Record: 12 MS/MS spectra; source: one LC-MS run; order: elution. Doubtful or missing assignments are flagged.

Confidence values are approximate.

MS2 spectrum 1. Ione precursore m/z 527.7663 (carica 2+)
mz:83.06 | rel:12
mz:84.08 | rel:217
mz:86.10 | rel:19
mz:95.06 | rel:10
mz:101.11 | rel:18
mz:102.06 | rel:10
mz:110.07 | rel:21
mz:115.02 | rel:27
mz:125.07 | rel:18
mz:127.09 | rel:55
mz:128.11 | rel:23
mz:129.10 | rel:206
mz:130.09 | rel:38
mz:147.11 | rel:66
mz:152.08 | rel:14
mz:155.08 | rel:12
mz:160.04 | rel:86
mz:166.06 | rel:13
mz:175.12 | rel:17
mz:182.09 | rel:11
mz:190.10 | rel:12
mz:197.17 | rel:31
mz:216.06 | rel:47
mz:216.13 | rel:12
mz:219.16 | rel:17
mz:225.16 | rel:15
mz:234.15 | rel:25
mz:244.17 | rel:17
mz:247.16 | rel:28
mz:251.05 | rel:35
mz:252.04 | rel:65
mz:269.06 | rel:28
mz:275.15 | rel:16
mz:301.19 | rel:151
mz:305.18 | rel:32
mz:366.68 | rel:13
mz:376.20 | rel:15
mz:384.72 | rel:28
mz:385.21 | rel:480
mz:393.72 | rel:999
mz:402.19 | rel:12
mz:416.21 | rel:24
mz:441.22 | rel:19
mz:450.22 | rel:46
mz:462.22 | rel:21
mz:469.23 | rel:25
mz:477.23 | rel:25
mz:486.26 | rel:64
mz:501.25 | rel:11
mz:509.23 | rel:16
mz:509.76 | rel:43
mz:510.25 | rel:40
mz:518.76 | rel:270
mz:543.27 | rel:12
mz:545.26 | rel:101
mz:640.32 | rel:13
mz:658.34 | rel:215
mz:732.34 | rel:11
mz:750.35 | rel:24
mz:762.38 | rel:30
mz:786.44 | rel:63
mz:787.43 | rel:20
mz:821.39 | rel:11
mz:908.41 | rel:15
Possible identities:
#1 [Acetyl]-LHERGDASK 75%
Assigned peaks:
K-NH3 immonium: 84.08
L/I immonium: 86.10
K immonium: 101.11
E immonium: 102.06
H immonium: 110.07
a1: 128.11
y1-H2O: 129.10
y1-NH3: 130.09
y1: 147.11
y2-H2O: 216.13
y2: 234.15
b2-H2O: 275.15
y3: 305.18
b6-H2O²⁺: 366.68
y4-H2O: 402.19
y8-H2O²⁺: 441.22
y8²⁺: 450.22
y5: 477.23
p-H2O²⁺: 518.76
b6-H2O: 732.34
b6: 750.35
y7: 762.38
b7: 821.39
b8: 908.41

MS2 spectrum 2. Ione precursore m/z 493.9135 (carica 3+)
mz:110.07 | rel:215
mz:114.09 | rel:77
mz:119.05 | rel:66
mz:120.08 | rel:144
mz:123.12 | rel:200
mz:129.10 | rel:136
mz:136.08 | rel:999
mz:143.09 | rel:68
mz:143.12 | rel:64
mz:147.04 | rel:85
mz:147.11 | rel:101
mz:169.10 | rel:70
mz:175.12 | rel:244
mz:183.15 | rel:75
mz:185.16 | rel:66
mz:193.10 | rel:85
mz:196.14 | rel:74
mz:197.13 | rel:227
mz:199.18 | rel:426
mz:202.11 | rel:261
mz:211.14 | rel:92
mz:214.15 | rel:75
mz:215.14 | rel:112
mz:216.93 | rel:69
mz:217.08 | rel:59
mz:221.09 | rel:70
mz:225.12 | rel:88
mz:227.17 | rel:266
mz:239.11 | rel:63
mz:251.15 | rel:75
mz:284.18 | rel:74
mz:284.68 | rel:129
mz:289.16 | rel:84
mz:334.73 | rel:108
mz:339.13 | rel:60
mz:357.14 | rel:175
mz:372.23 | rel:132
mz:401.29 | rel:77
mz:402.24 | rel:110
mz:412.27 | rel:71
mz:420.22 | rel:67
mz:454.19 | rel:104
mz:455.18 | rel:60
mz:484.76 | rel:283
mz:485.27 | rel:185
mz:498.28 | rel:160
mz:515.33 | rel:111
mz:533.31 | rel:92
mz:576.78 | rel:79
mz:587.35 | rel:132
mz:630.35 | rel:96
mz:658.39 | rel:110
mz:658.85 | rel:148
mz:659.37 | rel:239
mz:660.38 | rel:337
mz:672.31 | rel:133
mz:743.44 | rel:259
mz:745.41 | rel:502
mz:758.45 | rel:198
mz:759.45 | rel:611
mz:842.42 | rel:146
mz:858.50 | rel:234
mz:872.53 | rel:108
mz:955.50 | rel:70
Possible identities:
#1 [Delta:H(2)C(2)]-ESNPALGIDC[Carbamidomethyl]LHK 30%
Assigned peaks:
H immonium: 110.07
y1-H2O: 129.10
y1: 147.11
b3-H2O: 339.13
b3: 357.14
b4: 454.19
y5: 672.31
y7: 842.42
y8: 955.50

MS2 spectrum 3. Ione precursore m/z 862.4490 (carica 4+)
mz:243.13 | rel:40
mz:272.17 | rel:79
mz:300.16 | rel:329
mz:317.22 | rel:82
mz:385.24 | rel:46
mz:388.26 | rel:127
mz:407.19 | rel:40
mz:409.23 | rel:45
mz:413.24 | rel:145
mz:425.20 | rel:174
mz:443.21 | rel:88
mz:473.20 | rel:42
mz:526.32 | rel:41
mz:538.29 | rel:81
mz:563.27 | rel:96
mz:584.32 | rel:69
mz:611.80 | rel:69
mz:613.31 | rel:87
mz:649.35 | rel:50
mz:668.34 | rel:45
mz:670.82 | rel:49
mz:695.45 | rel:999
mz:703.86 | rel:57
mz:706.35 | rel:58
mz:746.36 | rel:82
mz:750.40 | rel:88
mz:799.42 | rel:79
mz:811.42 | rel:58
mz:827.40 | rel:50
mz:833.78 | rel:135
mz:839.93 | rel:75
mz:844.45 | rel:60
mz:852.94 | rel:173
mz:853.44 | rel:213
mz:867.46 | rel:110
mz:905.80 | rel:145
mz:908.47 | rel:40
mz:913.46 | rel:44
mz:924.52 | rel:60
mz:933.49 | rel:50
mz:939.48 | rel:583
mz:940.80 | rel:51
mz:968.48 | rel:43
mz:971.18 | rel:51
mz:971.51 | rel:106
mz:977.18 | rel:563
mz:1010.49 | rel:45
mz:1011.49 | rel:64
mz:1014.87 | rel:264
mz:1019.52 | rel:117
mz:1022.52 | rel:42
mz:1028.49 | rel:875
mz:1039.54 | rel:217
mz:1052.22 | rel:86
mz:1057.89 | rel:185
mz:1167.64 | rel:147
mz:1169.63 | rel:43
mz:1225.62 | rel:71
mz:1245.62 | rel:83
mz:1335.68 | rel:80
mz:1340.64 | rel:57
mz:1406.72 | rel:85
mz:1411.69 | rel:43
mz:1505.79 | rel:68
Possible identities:
#1 GLEILTD[Carbamidomethyl]MSRPVQLSDRETLLNSATTSLNSK 25%
#2 GLEILTDM[Carbamidomethyl]SRPVQLSDRETLLNSATTSLNSK 10%
Assigned peaks, taking the likeliest candidate:
b3: 300.16
a4: 385.24
b4: 413.24
b5: 526.32
y6: 649.35
y7: 750.40
b7: 799.42
y9: 908.47
b25³⁺: 933.49
y10: 1022.52
y19²⁺: 1039.54

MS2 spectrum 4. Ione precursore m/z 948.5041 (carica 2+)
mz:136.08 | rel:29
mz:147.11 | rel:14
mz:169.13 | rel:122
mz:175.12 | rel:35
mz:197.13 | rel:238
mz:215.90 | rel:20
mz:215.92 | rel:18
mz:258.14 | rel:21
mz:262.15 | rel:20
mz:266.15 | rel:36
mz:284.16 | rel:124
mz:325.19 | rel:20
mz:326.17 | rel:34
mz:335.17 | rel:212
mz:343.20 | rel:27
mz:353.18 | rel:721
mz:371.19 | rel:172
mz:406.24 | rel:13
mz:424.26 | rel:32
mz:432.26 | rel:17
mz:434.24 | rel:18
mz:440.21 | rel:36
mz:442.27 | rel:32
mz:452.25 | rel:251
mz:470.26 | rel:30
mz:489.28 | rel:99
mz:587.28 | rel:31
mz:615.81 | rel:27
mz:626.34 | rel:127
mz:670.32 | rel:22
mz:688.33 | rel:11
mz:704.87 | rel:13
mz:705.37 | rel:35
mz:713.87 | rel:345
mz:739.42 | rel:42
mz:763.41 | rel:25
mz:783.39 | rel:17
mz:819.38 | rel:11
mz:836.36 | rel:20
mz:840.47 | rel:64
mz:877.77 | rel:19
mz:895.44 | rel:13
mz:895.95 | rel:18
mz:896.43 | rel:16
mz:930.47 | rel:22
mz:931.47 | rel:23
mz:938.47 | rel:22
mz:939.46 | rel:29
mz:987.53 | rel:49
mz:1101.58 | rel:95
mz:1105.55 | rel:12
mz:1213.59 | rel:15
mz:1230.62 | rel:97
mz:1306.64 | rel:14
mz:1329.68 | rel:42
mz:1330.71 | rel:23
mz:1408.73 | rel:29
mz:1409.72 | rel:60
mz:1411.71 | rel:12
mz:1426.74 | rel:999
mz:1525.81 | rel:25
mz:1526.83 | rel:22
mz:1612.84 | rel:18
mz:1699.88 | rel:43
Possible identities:
#1 [Delta:H(2)C(2)]-VASSVPVENFTIHGGLSR 90%
Precursor error: +1.9 ppm
Protein: 2-oxoglutarate dehydrogenase complex component E1 (Ogdh, Q60597)
Residues: 620-637
Organism: Mus musculus
Assigned peaks:
a2: 169.13
y1: 175.12
b2: 197.13
internal GLS: 258.14
y2: 262.15
b3-H2O: 266.15
b3: 284.16
internal PVE: 326.17
a4: 343.20
b4-H2O: 353.18
b4: 371.19
y4: 432.26
internal PVEN: 440.21
a5: 442.27
b5-H2O: 452.25
b5: 470.26
y5: 489.28
internal PVENF: 587.28
y11²⁺: 615.81
y6: 626.34
internal PVENFT: 688.33
y13-H2O²⁺: 704.87
y13-NH3²⁺: 705.37
y13²⁺: 713.87
y7: 739.42
y14²⁺: 763.41
y8: 840.47
y9: 987.53
y10: 1101.58
y11-NH3: 1213.59
y11: 1230.62
y12: 1329.68
y13-H2O: 1408.73
y13-NH3: 1409.72
y13: 1426.74
y14: 1525.81
y15: 1612.84
y16: 1699.88

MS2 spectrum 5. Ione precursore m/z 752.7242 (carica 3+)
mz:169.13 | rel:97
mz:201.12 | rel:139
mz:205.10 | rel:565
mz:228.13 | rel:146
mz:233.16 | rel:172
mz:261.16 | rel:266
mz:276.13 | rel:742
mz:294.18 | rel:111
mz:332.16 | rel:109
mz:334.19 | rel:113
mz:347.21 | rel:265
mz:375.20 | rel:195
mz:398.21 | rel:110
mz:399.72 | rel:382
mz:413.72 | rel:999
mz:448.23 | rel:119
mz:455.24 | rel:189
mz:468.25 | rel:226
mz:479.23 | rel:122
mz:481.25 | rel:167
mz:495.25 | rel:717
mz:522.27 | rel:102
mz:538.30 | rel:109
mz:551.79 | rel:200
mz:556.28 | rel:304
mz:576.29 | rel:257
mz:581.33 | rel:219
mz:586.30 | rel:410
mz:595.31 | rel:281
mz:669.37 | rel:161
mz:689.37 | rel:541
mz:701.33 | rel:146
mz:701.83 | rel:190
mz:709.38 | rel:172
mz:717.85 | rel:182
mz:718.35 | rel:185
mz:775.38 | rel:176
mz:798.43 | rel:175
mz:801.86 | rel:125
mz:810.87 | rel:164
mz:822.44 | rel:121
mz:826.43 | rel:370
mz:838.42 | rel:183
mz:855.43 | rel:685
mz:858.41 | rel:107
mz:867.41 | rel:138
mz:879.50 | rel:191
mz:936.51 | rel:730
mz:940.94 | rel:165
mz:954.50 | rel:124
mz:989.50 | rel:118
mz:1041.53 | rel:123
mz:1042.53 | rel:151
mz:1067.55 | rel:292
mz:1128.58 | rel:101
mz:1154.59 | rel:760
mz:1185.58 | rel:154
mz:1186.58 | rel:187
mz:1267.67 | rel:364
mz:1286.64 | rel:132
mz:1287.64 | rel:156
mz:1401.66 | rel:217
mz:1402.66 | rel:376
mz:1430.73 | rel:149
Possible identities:
#1 [Delta:H(2)C(2)]-LGHNQLHYLSMGGLQISSFK 75%
Assigned peaks:
a2: 169.13
internal LS: 201.12
internal GGL: 228.13
y2: 294.18
b3: 334.19
b7²⁺: 413.72
b4: 448.23
y4: 468.25
b8²⁺: 495.25
b9²⁺: 551.79
b5: 576.29
y5: 581.33
b10-H2O²⁺: 586.30
b10²⁺: 595.31
b6: 689.37
y6: 709.38
b13²⁺: 717.85
b13²⁺+i: 718.35
b7: 826.43
b15²⁺: 838.42
y8: 879.50
y9: 936.51
b8: 989.50
y10: 1067.55
p²⁺: 1128.58
y11: 1154.59
y12: 1267.67
y13: 1430.73

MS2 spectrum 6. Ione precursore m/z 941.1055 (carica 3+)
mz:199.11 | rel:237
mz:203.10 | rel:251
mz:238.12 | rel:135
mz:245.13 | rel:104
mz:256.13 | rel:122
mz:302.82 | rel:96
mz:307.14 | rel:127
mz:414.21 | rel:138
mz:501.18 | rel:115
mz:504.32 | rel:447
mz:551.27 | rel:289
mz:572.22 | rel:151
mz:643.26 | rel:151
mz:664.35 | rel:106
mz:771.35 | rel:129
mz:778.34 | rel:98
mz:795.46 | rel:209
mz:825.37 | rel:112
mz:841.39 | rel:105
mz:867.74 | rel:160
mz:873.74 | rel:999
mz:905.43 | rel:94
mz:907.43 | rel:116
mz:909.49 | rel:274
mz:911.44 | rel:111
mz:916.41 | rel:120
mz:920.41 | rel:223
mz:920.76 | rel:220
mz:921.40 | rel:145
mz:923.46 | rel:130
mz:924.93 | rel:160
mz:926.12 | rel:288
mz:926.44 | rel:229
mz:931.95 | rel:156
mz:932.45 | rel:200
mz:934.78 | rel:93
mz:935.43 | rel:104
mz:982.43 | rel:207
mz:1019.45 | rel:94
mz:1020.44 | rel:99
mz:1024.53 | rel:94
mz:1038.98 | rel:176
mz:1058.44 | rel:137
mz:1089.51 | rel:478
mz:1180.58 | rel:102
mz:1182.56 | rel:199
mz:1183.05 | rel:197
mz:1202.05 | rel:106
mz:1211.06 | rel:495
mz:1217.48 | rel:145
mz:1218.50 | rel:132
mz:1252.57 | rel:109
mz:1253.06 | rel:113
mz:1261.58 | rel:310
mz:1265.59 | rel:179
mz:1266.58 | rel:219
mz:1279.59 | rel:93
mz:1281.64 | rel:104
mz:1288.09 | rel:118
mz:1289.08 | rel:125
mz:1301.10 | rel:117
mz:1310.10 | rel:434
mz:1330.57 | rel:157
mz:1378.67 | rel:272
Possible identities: unassigned

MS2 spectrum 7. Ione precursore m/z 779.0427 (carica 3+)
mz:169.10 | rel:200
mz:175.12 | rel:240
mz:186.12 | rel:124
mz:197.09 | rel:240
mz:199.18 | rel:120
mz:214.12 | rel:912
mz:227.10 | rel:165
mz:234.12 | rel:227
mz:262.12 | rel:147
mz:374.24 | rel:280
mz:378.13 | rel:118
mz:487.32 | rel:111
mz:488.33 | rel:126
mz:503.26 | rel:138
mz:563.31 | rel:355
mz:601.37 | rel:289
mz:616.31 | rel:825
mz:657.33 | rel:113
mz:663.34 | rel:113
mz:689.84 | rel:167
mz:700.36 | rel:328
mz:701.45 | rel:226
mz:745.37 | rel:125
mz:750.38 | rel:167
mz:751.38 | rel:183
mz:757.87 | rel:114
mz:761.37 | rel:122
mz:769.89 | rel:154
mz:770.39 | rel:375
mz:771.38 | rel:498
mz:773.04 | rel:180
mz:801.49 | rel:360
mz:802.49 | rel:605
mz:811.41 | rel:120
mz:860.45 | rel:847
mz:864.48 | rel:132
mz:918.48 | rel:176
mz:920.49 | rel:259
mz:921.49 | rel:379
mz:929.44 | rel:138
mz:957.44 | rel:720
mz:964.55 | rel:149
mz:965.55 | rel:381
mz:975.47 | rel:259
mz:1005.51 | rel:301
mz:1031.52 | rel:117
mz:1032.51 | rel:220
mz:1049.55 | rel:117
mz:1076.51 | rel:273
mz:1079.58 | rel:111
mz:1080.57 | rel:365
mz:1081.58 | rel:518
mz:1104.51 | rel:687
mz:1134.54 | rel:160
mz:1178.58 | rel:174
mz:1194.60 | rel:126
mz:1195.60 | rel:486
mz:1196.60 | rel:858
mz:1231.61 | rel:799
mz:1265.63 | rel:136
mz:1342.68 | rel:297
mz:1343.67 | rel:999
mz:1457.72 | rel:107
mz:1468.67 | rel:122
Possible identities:
#1 [Acetyl]-LRDGETGWFPESFAHSITSR 25%
Assigned peaks:
y1: 175.12
b3²⁺: 214.12
y9²⁺: 503.26
y5: 563.31
y11²⁺: 616.31
y12²⁺: 689.84
p-H2O³⁺: 773.04
y8: 918.48
b8: 957.44
y9: 1005.51
a9: 1076.51
b9: 1104.51
y10: 1134.54
y11: 1231.61

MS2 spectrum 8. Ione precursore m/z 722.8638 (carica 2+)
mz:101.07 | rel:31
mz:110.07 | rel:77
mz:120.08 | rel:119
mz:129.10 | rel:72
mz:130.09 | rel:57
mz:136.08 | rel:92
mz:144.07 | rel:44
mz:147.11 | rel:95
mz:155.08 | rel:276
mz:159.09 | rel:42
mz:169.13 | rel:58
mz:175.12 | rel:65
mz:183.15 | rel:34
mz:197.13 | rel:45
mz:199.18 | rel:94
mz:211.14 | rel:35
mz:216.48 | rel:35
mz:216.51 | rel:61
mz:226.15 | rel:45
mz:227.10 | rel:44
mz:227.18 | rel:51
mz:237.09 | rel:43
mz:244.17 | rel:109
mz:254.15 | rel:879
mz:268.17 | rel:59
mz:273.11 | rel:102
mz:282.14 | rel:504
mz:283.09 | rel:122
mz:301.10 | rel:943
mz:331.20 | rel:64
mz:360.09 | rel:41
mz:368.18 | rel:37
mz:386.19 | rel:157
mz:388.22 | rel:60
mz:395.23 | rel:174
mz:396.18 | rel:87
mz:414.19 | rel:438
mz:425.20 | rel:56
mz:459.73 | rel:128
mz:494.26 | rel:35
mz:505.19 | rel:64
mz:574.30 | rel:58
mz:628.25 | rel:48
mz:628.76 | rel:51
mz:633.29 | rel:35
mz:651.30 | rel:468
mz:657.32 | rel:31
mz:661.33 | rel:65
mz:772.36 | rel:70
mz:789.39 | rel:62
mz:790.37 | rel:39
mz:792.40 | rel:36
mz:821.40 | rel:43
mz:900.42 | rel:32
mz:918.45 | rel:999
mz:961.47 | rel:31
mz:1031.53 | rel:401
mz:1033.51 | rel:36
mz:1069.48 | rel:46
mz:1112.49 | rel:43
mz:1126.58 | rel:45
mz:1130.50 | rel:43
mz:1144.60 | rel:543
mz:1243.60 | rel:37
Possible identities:
#1 [Acetyl]-EEIIPVAPEYDK 85%
Precursor error: -0.2 ppm
Protein: Medium-chain specific acyl-CoA dehydrogenase, mitochondrial (Acadm, P45952)
Residues: 58-69
Organism: Mus musculus
Assigned peaks:
y1-H2O: 129.10
y1-NH3: 130.09
Y immonium: 136.08
a1: 144.07
y1: 147.11
internal PV-CO: 169.13
internal IP-CO: 183.15
internal PV: 197.13
internal II-CO: 199.18
internal IP: 211.14
internal PE: 227.10
internal II: 227.18
internal PVA: 268.17
a2: 273.11
b2-H2O: 283.09
b2: 301.10
a3: 386.19
b3-H2O: 396.18
b3: 414.19
y3: 425.20
y8²⁺: 459.73
internal PVAPE: 494.26
internal PEYD: 505.19
y5-H2O: 633.29
y5: 651.30
internal PVAPEY: 657.32
y7: 821.40
y8: 918.45
y9: 1031.53

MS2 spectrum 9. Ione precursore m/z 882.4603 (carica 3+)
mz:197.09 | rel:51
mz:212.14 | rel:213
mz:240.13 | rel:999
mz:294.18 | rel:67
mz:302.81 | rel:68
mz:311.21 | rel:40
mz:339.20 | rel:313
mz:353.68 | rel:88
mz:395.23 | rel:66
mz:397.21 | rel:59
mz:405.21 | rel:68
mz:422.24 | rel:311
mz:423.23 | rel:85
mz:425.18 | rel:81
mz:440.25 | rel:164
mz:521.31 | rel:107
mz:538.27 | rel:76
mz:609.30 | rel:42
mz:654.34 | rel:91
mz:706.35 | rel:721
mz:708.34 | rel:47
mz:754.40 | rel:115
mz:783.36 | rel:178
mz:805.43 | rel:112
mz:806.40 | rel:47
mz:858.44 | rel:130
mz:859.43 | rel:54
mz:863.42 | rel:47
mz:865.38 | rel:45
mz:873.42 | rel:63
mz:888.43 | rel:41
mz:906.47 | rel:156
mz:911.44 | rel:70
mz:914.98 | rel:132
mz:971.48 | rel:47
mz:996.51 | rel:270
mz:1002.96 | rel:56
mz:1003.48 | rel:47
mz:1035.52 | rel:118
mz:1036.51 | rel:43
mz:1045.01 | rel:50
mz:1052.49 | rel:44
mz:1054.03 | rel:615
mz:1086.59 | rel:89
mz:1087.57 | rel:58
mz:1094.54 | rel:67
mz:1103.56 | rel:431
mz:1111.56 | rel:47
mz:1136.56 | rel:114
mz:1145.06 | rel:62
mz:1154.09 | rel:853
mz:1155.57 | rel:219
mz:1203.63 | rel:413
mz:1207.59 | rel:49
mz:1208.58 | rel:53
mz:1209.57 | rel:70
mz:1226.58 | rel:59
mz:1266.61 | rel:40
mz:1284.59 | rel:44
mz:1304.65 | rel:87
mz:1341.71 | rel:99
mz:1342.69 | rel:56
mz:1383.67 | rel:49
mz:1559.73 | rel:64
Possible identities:
#1 [Delta:H(2)C(2)]-VNVTVDYIRPASPATETVPAFSER 85%
Precursor error: +3.5 ppm
Protein: Staphylococcal nuclease domain-containing protein 1 (Snd1, Q78PY7)
Residues: 415-438
Organism: Mus musculus
Assigned peaks:
a2: 212.14
b2: 240.13
a3: 311.21
b3: 339.20
y6²⁺: 353.68
b4-H2O: 422.24
b4: 440.25
b5-H2O: 521.31
y4: 538.27
y5: 609.30
b6: 654.34
y6: 706.35
y7: 805.43
y16²⁺: 858.44
y8: 906.47
y17²⁺: 914.98
y18²⁺: 996.51
y9: 1035.52
y19-H2O²⁺: 1045.01
y19²⁺: 1054.03
b9: 1086.59
y20²⁺: 1103.56
y10: 1136.56
y21²⁺: 1154.09
y22²⁺: 1203.63
y11: 1207.59
y11+i: 1208.58
y12: 1304.65
b12: 1341.71

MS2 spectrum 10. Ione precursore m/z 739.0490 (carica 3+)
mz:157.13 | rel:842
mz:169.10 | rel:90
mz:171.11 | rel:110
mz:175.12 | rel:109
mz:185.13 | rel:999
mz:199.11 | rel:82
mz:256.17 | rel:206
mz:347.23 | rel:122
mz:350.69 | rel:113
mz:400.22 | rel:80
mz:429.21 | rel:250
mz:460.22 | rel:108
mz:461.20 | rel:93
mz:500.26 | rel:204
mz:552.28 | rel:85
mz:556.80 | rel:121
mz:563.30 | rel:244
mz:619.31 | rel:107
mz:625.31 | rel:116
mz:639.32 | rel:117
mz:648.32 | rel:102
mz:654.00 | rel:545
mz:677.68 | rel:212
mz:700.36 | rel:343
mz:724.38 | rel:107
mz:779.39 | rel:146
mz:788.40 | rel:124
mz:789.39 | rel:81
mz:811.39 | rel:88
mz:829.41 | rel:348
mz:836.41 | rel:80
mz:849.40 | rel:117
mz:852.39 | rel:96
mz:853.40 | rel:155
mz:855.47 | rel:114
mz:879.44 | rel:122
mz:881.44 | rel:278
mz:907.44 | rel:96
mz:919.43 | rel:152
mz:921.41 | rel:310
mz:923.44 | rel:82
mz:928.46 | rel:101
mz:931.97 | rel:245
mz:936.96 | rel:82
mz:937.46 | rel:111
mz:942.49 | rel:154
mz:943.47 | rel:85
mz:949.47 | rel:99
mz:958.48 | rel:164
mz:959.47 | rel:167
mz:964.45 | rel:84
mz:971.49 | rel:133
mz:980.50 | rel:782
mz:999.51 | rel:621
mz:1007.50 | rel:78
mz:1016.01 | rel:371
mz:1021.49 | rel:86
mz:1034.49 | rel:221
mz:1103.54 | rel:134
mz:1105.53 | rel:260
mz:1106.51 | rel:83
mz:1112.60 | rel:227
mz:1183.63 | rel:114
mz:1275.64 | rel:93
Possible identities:
#1 ALAPTWEQLALGLEHSETVK, carrying a sodium ion in place of a proton (+21.982 Da) at an undetermined site 90%
Protein: Thioredoxin domain-containing protein 5 (Txndc5, Q91W90)
Residues: 208-227
Organism: Mus musculus
Assigned peaks:
a2: 157.13
internal AP: 169.10
internal LG: 171.11
b2: 185.13
internal PT: 199.11
b3: 256.17
y3: 347.23
y6²⁺: 350.69
y9²⁺: 500.26
y10²⁺: 556.80
y5: 563.30
y17³⁺: 654.00
y18³⁺: 677.68
y6: 700.36
y14-H2O²⁺: 779.39
y14²⁺: 788.40
y7-H2O: 811.39
y7: 829.41
y15²⁺: 881.44
b8: 919.43
y16²⁺: 931.97
y8: 942.49
y17-H2O²⁺: 971.49
y17²⁺: 980.50
y9: 999.51
y18-NH3²⁺: 1007.50
y18²⁺: 1016.01
b10: 1103.54
y10: 1112.60
y11: 1183.63

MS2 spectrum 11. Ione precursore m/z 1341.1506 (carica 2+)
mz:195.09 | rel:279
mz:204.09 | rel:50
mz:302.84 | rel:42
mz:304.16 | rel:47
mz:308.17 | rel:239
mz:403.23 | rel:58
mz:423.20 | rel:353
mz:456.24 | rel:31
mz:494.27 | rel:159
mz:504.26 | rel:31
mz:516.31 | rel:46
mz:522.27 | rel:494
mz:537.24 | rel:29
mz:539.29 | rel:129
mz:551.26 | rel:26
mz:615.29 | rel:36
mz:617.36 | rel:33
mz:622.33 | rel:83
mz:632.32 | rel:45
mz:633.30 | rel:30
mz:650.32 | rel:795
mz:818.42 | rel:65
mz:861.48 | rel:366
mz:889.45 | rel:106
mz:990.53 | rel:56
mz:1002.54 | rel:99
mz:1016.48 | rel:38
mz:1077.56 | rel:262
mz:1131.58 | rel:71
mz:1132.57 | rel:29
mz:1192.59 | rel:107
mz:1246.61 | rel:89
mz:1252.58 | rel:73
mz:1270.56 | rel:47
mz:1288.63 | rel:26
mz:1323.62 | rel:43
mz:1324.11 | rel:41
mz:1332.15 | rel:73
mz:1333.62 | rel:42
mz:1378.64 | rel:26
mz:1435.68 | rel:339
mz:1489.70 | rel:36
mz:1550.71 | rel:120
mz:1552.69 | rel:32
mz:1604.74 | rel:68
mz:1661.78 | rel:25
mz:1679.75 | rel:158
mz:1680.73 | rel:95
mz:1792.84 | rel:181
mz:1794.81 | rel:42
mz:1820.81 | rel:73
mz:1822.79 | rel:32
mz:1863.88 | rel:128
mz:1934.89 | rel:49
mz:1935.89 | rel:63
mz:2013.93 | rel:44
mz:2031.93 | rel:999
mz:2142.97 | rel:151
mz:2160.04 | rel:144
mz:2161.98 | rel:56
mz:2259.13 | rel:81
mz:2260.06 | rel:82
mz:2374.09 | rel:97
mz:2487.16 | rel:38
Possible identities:
#1 GHLDVQPAALEDGWDSEPFTLVER 99%
Precursor error: +3.6 ppm
Protein: Cytosolic non-specific dipeptidase (Cndp2, Q9D1A2)
Residues: 98-121
Organism: Mus musculus
Assigned peaks:
b2: 195.09
y2: 304.16
b3: 308.17
y3: 403.23
b4: 423.20
internal LDVQ: 456.24
a5: 494.27
b5-H2O: 504.26
y4: 516.31
b5: 522.27
b12-NH3²⁺: 615.29
y5: 617.36
a6: 622.33
b6-H2O: 632.32
b6-NH3: 633.30
b6: 650.32
b8: 818.42
y7: 861.48
b9: 889.45
y8: 990.53
b10: 1002.54
y18²⁺: 1016.48
y9: 1077.56
b11: 1131.58
y10: 1192.59
b12: 1246.61
p-H2O²⁺: 1332.15
y12: 1435.68
b14: 1489.70
y13: 1550.71
b15: 1604.74
y14: 1679.75
y15: 1792.84
b17: 1820.81
y16: 1863.88
y17: 1934.89
y17+i: 1935.89
y19: 2160.04

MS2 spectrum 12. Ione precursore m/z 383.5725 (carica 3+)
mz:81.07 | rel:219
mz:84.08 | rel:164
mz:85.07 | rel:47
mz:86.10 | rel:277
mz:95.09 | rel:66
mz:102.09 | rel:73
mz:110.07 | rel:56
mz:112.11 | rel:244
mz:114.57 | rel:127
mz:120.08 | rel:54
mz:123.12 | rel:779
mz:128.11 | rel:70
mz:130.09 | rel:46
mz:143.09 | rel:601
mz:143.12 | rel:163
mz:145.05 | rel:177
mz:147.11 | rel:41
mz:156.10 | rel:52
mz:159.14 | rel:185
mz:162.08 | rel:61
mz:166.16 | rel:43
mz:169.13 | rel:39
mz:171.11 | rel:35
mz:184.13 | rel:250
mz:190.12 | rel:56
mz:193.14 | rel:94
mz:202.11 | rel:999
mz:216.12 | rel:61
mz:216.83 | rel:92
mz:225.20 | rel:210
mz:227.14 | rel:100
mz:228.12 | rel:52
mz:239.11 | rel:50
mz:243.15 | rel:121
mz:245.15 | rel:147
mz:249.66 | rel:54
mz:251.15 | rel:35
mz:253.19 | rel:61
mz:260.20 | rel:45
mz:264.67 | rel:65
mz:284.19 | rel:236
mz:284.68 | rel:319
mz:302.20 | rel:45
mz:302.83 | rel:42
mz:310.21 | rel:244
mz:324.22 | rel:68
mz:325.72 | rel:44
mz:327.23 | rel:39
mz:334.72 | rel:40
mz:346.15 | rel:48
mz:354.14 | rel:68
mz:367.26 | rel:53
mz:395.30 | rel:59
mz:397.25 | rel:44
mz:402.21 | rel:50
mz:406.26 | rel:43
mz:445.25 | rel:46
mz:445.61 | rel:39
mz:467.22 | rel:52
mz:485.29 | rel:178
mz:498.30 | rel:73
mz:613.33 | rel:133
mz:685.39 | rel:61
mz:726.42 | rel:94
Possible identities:
#1 [Delta:H(2)C(2)]-ILGLLDTHLK 75%
Assigned peaks:
K-NH3 immonium: 84.08
L/I immonium: 86.10
H immonium: 110.07
a1: 112.11
y1-NH3: 130.09
y1: 147.11
a2: 225.20
y4²⁺: 249.66
b2: 253.19
y2: 260.20
b3: 310.21
internal DTH: 354.14
y3: 397.25
internal LDTH: 467.22
y4: 498.30
y5: 613.33
y6: 726.42

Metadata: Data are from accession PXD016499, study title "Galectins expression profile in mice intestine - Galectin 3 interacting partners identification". In terms of species, the sample is from Mus musculus. Sample conditions: strain: C57BL/6; material: jejunum enterocytes. Cleaved with trypsin. For these spectra the fragmentation method was HCD.